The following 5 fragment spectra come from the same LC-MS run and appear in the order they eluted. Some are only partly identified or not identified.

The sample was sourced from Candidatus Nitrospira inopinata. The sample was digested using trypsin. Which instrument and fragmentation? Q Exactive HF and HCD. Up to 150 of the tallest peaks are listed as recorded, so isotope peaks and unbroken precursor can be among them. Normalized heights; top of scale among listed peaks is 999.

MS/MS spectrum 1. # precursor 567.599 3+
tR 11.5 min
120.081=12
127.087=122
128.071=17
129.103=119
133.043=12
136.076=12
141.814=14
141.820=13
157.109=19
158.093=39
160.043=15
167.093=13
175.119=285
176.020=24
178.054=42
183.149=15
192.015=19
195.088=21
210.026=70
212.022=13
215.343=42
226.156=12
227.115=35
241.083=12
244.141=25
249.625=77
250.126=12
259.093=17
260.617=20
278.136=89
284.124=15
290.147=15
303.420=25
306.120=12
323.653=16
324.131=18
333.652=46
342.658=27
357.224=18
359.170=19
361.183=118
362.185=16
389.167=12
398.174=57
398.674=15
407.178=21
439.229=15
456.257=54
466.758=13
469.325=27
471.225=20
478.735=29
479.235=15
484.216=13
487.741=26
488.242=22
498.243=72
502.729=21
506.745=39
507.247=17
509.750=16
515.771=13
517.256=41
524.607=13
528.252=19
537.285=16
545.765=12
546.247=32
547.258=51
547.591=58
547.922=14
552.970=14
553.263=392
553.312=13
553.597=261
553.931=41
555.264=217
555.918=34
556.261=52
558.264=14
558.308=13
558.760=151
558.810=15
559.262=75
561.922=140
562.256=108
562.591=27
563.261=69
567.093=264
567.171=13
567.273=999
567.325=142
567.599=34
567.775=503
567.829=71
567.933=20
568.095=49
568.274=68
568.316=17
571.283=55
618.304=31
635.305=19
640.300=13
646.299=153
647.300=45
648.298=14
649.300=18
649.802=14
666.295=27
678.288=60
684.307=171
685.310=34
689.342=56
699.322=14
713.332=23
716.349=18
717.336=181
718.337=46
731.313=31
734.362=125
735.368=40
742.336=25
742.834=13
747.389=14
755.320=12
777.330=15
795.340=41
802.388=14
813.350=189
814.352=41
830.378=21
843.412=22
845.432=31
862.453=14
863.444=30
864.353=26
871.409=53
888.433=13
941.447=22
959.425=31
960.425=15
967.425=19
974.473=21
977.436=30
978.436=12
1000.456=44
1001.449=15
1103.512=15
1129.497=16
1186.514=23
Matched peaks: 175.119: y1, 290.147: y2, 361.183: y3, 498.243: y4, 249.625: y4^2, 555.264: y5, 278.136: y5^2, 684.307: y6, 342.658: y6^2, 813.350: y7, 407.178: y7^2, 528.252: y9^2, 244.141: b2, 357.224: b3, 517.256: b4, 646.299: b5, 323.653: b5^2, 717.336: b6, 359.170: b6^2, 888.433: b7, 157.109: y1-H2O, 158.093: y1-NH3, 666.295: y6-H2O, 333.652: y6-H2O^2, 795.340: y7-H2O, 398.174: y7-H2O^2, 967.425: y8-NH3, 484.216: y8-NH3^2, 227.115: b2-NH3, 699.322: b6-H2O, 871.409: b7-NH3, 1000.456: b8-NH3, 1129.497: b9-NH3, 1186.514: b10-NH3, 755.320: b13-NH3^2, 618.304: a5, 689.342: a6, 561.922: prec-NH3^3, 567.599: prec^3, 167.093: internal GH-CO, 195.088: internal GH, 241.083: internal EE-H2O, 259.093: internal EE, 306.120: internal EGH-H2O, 324.131: internal EGH, 133.043: imm(C(cam)), 250.126: y4^2 M+1, 362.185: y3 M+1, 398.674: y7-H2O^2 M+1, 562.256: prec-NH3^3 M+1, 562.591: prec-NH3^3 M+2, 567.933: prec^3 M+1, 647.300: b5 M+1, 648.298: b5 M+2, 685.310: y6 M+1, 718.337: b6 M+1, 814.352: y7 M+1
What it could be:
1. SRLC(+57.02)EAK(+43.01)EEGHADR (prob. 0.90)
Mods: carbamidomethylation on C4 and carbamylation on K7
Monoisotopic mass: 1699.7696 Da

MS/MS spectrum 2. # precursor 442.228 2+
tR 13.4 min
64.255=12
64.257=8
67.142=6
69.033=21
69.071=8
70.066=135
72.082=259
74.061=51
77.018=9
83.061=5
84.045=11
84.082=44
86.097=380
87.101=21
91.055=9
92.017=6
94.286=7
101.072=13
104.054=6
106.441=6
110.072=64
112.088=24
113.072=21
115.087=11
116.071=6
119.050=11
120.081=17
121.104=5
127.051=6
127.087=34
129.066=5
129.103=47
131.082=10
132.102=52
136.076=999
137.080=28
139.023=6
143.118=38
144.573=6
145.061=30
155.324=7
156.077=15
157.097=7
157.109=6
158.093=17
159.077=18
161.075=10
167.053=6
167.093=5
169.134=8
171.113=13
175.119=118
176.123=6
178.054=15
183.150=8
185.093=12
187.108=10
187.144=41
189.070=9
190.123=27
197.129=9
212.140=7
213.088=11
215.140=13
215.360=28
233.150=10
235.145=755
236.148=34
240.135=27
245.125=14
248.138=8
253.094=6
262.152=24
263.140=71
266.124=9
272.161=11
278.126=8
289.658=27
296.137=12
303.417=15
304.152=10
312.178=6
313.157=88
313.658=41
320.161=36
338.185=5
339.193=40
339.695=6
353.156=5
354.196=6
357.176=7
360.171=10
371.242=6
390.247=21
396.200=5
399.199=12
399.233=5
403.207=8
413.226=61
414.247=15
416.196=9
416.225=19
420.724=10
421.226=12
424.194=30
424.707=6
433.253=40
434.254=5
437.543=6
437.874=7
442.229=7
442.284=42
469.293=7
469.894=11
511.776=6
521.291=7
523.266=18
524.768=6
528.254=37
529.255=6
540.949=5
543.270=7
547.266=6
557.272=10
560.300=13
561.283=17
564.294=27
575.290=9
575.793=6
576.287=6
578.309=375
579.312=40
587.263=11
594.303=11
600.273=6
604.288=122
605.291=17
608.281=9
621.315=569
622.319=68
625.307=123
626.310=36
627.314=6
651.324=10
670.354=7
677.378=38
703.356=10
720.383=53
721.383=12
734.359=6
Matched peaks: 175.119: y1, 262.152: y2, 433.253: y3, 564.294: y4, 621.315: y5, 720.383: y6, 263.140: b2, 320.161: b3, 157.109: y1-H2O, 158.093: y1-NH3, 416.225: y3-NH3, 547.266: y4-NH3, 703.356: y6-NH3, 604.288: b5-H2O, 235.145: a2, 442.229: prec^2, 129.103: internal VG-CO, 157.097: internal VG, 161.075: internal GM-CO, 189.070: internal GM, 360.171: internal GMK(+43.01), 72.082: imm(V), 104.054: imm(M), 112.088: imm(R-NH3), 136.076: imm(Y), 137.080: imm(Y) M+1, 176.123: y1 M+1, 236.148: a2 M+1, 434.254: y3 M+1, 605.291: b5-H2O M+1, 622.319: y5 M+1, 721.383: y6 M+1
What it could be:
1. YVGMK(+43.01)SR (prob. 0.90)
Mods: carbamylation on K5
Monoisotopic mass: 882.4382 Da

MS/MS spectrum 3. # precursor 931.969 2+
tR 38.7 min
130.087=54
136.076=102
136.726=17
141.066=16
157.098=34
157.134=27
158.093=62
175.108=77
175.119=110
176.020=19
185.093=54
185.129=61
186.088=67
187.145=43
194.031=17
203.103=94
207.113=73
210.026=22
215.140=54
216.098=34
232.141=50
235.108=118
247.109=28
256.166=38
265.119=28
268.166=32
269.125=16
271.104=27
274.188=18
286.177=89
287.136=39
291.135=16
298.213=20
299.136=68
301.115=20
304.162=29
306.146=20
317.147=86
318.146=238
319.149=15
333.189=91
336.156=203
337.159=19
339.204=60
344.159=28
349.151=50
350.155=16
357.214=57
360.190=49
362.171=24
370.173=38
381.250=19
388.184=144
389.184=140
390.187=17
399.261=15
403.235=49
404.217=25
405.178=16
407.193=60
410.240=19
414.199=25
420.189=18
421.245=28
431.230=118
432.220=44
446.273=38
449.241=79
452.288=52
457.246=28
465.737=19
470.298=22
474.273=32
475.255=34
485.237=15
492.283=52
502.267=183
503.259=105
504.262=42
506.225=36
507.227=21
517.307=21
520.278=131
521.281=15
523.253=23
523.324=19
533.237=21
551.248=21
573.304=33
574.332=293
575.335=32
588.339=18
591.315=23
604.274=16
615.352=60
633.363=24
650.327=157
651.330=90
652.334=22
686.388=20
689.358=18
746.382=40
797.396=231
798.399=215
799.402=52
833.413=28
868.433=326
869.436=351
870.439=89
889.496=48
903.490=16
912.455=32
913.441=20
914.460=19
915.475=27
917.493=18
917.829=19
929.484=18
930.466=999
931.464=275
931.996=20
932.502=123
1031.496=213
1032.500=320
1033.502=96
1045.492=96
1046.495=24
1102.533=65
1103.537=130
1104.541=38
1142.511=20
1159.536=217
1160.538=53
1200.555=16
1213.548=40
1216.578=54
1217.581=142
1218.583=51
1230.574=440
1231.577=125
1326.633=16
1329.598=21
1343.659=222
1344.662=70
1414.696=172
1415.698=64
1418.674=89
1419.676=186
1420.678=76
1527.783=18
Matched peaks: 175.119: y1, 232.141: y2, 333.189: y3, 446.273: y4, 517.307: y5, 574.332: y6, 689.358: y7, 746.382: y8, 833.413: y9, 465.737: y10^2, 1045.492: y11, 523.253: y11^2, 1159.536: y12, 1230.574: y13, 1343.659: y14, 1414.696: y15, 1527.783: y16, 235.108: b2, 336.156: b3, 449.241: b4, 520.278: b5, 633.363: b6, 158.093: y1-NH3, 912.455: y10-H2O, 913.441: y10-NH3, 1142.511: y12-NH3, 1213.548: y13-NH3, 1326.633: y14-NH3, 318.146: b3-H2O, 431.230: b4-H2O, 502.267: b5-H2O, 615.352: b6-H2O, 686.388: b7-H2O, 1329.598: b14-NH3, 207.113: a2, 421.245: a4, 492.283: a5, 157.098: internal PS-CO, 157.134: internal IA-CO, 185.093: internal PS, 185.129: internal IA, 186.088: internal AN, 187.145: internal TI-CO, 215.140: internal TI, 247.109: internal YT-H2O, 256.166: internal AIA, 265.119: internal YT, 268.166: internal TIA-H2O, 286.177: internal TIA, 298.213: internal IAI, 301.115: internal AND, 399.261: internal TIAI, 414.199: internal IAND, 136.076: imm(Y), 319.149: b3-H2O M+1, 337.159: b3 M+1, 521.281: b5 M+1, 575.335: y6 M+1, 1046.495: y11 M+1, 1160.538: y12 M+1, 1231.577: y13 M+1, 1344.662: y14 M+1, 1415.698: y15 M+1
What it could be:
1. AYTIAIANDPSGN(+0.98)GAITGR (prob. 0.98)
Mods: deamidation on N13
Monoisotopic mass: 1861.9170 Da

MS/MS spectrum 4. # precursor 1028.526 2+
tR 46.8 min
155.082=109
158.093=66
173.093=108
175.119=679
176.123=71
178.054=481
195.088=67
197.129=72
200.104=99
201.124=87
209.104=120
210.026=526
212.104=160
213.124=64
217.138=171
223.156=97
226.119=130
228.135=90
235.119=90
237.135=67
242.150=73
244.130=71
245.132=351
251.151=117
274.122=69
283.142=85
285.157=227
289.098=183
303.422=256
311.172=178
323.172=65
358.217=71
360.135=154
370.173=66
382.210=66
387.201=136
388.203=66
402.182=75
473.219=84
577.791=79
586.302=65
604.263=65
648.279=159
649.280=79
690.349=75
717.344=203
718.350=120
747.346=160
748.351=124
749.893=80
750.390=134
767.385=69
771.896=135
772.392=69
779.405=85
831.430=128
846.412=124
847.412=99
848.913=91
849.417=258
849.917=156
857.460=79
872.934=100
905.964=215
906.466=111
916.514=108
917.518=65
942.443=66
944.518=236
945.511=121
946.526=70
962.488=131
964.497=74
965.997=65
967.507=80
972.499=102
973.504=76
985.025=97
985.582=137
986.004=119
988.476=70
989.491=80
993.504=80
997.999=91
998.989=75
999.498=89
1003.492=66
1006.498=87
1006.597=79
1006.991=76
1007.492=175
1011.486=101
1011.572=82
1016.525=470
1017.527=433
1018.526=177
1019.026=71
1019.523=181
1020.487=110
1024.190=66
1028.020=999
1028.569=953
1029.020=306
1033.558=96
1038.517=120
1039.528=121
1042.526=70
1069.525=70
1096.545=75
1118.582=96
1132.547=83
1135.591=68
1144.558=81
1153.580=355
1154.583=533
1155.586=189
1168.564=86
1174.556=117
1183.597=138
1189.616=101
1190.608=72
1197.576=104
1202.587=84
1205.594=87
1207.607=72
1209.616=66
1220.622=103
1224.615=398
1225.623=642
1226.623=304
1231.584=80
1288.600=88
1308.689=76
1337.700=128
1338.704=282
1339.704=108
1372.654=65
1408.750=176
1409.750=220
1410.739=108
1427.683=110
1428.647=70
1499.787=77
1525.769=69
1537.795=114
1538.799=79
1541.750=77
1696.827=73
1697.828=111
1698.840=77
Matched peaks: 175.119: y1, 387.201: y3, 648.279: y5, 747.346: y6, 846.412: y7, 1016.525: y9, 1153.580: y10, 1224.615: y11, 1337.700: y12, 1408.750: y13, 1696.827: y15, 848.913: y15^2, 245.132: b2, 358.217: b3, 717.344: b6, 1038.517: b9, 158.093: y1-NH3, 370.173: y3-NH3, 217.138: a2, 360.135: internal C(+57.02)QA, 402.182: internal IC(+57.02)Q, 473.219: internal IC(+57.02)QA, 176.123: y1 M+1, 388.203: y3 M+1, 649.280: y5 M+1, 718.350: b6 M+1, 748.351: y6 M+1, 847.412: y7 M+1, 849.417: y15^2 M+1, 849.917: y15^2 M+2, 1017.527: y9 M+1, 1018.526: y9 M+2, 1019.523: y9 M+3, 1039.528: b9 M+1, 1154.583: y10 M+1, 1155.586: y10 M+2, 1225.623: y11 M+1, 1226.623: y11 M+2, 1338.704: y12 M+1, 1339.704: y12 M+2, 1409.750: y13 M+1, 1697.828: y15 M+1, 1698.840: y15 M+2
What it could be:
1. MLIC(+57.02)QAIAHGLVVC(+57.02)TPDR via the M+2 peak (prob. 0.90)
2. MLIC(+57.02)Q(+0.98)AIAHGLVVC(+57.02)TPDR via the M+1 peak (prob. 0.05)
Deamidation and a 13C precursor both add about 1 Da.
Mods: carbamidomethylation on C4 and carbamidomethylation on C14
Monoisotopic mass: 2053.0271 Da

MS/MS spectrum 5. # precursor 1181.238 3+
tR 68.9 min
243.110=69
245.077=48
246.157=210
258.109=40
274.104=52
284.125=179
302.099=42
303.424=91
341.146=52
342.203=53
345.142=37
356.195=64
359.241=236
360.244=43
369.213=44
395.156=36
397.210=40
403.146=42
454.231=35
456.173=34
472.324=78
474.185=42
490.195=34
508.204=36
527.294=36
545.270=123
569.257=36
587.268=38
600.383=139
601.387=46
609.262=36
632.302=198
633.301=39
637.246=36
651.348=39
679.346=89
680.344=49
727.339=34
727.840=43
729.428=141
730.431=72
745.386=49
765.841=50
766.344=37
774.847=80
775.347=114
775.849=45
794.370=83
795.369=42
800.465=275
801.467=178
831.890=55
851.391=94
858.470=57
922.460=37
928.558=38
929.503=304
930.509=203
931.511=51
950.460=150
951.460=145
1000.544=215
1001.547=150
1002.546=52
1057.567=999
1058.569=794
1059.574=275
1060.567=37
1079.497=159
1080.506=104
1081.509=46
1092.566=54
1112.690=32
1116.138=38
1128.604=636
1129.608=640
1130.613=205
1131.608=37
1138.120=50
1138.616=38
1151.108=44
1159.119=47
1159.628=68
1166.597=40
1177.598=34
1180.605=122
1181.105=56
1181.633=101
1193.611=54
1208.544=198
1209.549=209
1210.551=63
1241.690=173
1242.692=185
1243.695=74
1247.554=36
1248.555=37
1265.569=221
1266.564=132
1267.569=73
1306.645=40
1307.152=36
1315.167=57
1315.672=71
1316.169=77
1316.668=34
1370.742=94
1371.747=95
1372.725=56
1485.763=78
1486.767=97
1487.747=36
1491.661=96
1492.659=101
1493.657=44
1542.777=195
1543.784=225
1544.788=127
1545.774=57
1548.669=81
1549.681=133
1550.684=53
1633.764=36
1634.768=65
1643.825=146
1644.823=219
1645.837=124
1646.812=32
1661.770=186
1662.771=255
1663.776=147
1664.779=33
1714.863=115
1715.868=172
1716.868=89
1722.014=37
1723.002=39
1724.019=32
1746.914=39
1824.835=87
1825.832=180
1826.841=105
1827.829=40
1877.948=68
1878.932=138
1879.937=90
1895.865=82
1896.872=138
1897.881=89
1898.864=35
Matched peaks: 1548.669: y13, 774.847: y13^2, 1661.770: y14, 1824.835: y15, 1895.865: y16, 1543.784: b14, 1644.823: b15, 1715.868: b16, 1878.932: b17, 765.841: y13-H2O^2, 766.344: y13-H2O^2 M+1, 775.347: y13^2 M+1, 775.849: y13^2 M+2, 1544.788: b14 M+1, 1549.681: y13 M+1, 1550.684: y13 M+2, 1645.837: b15 M+1, 1662.771: y14 M+1, 1663.776: y14 M+2, 1664.779: y14 M+3, 1716.868: b16 M+1, 1825.832: y15 M+1, 1826.841: y15 M+2, 1879.937: b17 M+1, 1896.872: y16 M+1, 1897.881: y16 M+2
What it could be:
1. AYFVRLQPGGVHAM(+15.99)TAYLNPNHPEPAYHC(+57.02)GR via the M+2 peak (prob. 0.20)
2. AYFVRLQP(+15.99)GGVHAMTAYLNPNHPEPAYHC(+57.02)GR via the M+2 peak (prob. 0.10)
The fragments leave the site open.